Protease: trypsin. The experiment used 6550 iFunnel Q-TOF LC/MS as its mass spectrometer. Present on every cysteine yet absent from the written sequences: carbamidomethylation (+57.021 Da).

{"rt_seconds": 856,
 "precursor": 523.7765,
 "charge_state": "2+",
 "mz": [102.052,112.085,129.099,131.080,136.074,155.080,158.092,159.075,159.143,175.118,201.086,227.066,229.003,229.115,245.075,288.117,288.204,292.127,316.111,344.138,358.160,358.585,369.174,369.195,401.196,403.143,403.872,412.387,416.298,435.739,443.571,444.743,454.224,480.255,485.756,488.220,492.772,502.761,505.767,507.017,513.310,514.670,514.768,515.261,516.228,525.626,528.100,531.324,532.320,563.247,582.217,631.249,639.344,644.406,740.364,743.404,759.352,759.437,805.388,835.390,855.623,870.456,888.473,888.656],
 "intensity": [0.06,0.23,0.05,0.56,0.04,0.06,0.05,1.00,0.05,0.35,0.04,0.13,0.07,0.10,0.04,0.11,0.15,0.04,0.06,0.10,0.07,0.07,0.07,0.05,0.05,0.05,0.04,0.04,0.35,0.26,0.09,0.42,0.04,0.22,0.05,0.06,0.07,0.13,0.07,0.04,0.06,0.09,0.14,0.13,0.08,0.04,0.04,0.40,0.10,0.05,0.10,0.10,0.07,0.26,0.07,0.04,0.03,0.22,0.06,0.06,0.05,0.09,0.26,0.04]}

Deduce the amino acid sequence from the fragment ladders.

The precursor is at m/z 523.7765, its charge is 2+, and its neutral mass is 1045.538 Da.

The y ladder begins at 19.018 (water plus a proton) and is read from the C-terminus:
y1 175.118: +156.100 = R
y2 288.204: +113.086 = L/I
y3 416.298: +128.094 = K
y4 531.324: +115.026 = D
y5 644.406: +113.082 = L/I
y6 759.437: +115.031 = D
y7 888.473: +129.036 = E
Final y -> MH+: 158.07 = a gap that could be A + S, or G + T

The b ions, taken from the N-terminus, build up from a proton (1.007):
b2 159.075: +158.068 = a gap that could be A + S, or G + T
b3 288.117: +129.042 = E
b4 403.143: +115.026 = D
b5 516.228: +113.085 = L/I
b6 631.249: +115.021 = D
b7 759.352: +128.103 = K
Between the last b ion and the whole peptide (MH+ - H2O): 269.18 = a gap that could be L/I + R

Result: {158.068}EDLDKLR, incomplete where a mass is shown. I and L are not distinguished.

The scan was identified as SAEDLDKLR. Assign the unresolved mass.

158.068 Da is SA, whose residues add up to 158.069.
Whole peptide: calculated 1045.540 Da, measured 1045.538.

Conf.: 0.99
Fragment annotation: 175.118 y(1) +R, 288.204 y(2) +L, 416.298 y(3) +K, 531.324 y(4) +D, 644.406 y(5) +L, 759.437 y(6) +D, 888.473 y(7) +E, 444.743 y(7)(2+), 480.255 y(8)(2+) +A, 159.075 b(2) +SA, 288.117 b(3) +E, 403.143 b(4) +D, 516.228 b(5) +L, 631.249 b(6) +D, 759.352 b(7) +K, 158.092 y(1)-NH3, 513.310 y(4)-H2O, 870.456 y(7)-H2O, 435.739 y(7)-H2O(2+), 131.080 a(2), 514.768 precursor-H2O(2+), 515.261 precursor-NH3(2+), 201.086 int AE, 227.066 int ED-H2O, 229.115 int DL, 245.075 int ED, 316.111 int AED, 358.160 int EDL, 112.085 imm(R-NH3)